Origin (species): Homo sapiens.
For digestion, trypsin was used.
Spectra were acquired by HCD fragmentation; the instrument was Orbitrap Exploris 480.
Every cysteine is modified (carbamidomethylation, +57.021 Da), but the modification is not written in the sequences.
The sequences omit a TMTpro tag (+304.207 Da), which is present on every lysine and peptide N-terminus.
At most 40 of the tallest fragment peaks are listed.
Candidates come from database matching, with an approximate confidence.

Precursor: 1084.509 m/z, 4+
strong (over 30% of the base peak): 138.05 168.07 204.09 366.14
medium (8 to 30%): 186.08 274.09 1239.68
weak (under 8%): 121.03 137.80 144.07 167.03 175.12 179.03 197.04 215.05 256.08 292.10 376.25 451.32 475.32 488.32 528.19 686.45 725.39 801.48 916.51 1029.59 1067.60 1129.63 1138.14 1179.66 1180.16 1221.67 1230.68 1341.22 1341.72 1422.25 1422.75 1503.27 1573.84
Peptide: AVNITSENLIDDVVSLIR plus an N-glycan near 2060 Da; its composition is open - high
Precursor neutral mass: 4334.007 Da
Fragment assignments:
ion	m/z
HexNAc fragment	138.05
HexNAc fragment	144.07
HexNAc-2H2O	168.07
y1	175.12
HexNAc-H2O	186.08
HexNAc	204.09
NeuAc-H2O	274.09
NeuAc	292.10
HexHexNAc	366.14
b1	376.25
b2	475.32
y4	488.32
Hex2HexNAc	528.19
y6	686.45
y7	801.48
y8	916.51
y9	1029.59
Y0(2+)	1138.14
y11-NH3	1239.68
Y2(2+)	1341.22
Y2(2+) 13C	1341.72
Y3(2+)	1422.25
Y3(2+) 13C	1422.75
Y4(2+)	1503.27
y14	1573.84